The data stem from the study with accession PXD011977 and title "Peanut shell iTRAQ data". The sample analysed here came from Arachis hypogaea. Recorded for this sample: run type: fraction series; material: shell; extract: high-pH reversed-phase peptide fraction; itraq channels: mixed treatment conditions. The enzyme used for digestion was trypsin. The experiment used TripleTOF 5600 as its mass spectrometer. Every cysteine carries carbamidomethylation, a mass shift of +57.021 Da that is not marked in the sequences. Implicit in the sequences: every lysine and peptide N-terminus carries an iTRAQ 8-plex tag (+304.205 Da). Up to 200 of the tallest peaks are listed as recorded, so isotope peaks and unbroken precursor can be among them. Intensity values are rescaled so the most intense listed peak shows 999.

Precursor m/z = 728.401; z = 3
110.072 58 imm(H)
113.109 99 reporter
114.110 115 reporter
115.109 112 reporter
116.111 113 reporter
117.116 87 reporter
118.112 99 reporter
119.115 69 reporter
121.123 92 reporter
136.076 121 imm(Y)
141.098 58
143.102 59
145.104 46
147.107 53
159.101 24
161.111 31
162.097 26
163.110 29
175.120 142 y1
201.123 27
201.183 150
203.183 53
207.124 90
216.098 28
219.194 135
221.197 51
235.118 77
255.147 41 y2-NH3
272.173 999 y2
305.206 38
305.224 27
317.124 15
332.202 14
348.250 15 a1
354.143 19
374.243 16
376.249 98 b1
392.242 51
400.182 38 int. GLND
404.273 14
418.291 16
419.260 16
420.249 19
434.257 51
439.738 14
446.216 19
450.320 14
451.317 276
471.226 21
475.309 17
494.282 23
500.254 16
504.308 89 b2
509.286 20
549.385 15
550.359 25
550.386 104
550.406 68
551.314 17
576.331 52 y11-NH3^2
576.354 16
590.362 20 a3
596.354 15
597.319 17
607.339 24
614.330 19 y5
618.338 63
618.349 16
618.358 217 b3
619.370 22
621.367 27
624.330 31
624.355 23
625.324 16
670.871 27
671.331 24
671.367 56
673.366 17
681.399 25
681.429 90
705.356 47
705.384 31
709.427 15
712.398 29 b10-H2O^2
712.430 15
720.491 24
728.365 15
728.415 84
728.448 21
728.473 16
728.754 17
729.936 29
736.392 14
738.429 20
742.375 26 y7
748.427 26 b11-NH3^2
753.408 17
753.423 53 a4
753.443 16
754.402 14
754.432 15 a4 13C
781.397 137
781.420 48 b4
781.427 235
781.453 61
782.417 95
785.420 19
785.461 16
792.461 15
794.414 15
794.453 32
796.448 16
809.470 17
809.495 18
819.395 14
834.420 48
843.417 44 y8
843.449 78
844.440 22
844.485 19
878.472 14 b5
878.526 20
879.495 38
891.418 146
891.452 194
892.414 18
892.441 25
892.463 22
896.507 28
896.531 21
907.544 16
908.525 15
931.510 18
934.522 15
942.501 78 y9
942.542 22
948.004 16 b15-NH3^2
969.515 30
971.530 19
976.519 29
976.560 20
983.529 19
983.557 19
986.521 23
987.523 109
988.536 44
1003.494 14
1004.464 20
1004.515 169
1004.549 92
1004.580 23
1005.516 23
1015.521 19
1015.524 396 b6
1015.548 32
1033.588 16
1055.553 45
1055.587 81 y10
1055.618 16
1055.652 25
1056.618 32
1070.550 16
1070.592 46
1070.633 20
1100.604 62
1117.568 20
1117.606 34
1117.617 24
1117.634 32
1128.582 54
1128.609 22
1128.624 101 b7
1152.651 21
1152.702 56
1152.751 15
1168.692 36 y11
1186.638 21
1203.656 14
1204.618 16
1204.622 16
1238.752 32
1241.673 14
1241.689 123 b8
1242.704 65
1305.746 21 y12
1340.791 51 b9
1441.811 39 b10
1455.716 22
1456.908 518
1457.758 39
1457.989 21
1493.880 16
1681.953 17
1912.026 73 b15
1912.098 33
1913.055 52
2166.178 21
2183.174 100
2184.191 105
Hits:
1. AQNYPHILVTAGLNDPR (99%)
Modified residues: only the fixed ones | Formula: C90[13C]7H155N28[15N]O28 | Calculated mass: 2182.1802 Da | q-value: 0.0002 | Observed mass: 2182.181 Da